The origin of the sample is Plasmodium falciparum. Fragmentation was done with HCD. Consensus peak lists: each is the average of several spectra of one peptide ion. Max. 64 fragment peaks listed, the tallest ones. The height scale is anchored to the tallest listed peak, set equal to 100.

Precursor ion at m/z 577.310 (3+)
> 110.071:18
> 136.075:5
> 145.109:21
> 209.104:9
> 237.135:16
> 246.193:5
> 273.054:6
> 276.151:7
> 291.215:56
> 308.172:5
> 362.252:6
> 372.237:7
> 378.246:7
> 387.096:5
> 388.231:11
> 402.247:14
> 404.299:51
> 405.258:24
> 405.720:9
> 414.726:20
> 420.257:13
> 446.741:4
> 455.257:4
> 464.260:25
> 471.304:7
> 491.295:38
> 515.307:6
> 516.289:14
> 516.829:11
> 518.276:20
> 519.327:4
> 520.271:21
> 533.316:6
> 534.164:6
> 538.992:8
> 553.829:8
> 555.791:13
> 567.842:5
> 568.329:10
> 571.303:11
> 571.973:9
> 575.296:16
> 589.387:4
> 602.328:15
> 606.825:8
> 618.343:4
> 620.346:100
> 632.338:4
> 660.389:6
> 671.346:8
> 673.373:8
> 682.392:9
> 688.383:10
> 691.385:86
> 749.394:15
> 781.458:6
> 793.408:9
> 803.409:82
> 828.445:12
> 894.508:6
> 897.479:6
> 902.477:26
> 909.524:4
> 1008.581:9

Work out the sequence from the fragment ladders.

Precursor m/z 577.310, charge 3+, neutral mass 1728.908 Da.

Reading the y ions from the C-terminus, with water plus a proton (19.018) as the start:
y1 291.215: +272.197 = K(+144.10)
y2 405.258: +114.043 = N
y3 533.316: +128.058 = Q
y4 620.346: +87.030 = S
y5 691.385: +71.039 = A
y6 828.445: +137.060 = H
Remaining mass between the last y ion and MH+: 901.47 = an unassigned stretch

Stepping through the b ions from the N-terminus, beginning from a proton (1.007):
b1 276.151: +275.144 = M with the terminal +144.10
b3 518.276: +242.125 = a gap, perhaps E + L/I
b4 575.296: +57.020 = G
b5 688.383: +113.087 = L/I
b6 803.409: +115.026 = D
b7 902.477: +99.068 = V

That gives (itraq4)-M[242.125 Da]GLDVHASQNK(itraq4); these steps do not settle the rest. Read L as L or I.

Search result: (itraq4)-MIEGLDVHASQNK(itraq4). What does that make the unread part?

IE accounts for the 242.125 gap (calc. 242.127).
Peptide mass: 1728.907 Da (calculated).

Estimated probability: 99%
Fragment assignments: [(110.071, "imm H"), (145.109, "tag ion"), (209.104, "int. HA"), (237.135, "int. VH"), (276.151, "b1"), (291.215, "y1"), (308.172, "int. VHA"), (388.231, "y2-NH3"), (405.258, "y2"), (405.720, "y6-H2O^2"), (414.726, "y6^2"), (455.257, "y7-H2O^2"), (464.260, "y7^2"), (515.307, "y3-H2O"), (516.289, "y3-NH3"), (518.276, "b3"), (520.271, "b8^2"), (533.316, "y3"), (555.791, "b9^2"), (571.303, "precursor-H2O^3"), (575.296, "b4"), (606.825, "y10^2"), (620.346, "y4"), (660.389, "a5"), (671.346, "y11^2"), (673.373, "y5-H2O"), (688.383, "b5"), (691.385, "y5"), (803.409, "b6"), (828.445, "y6"), (902.477, "b7")]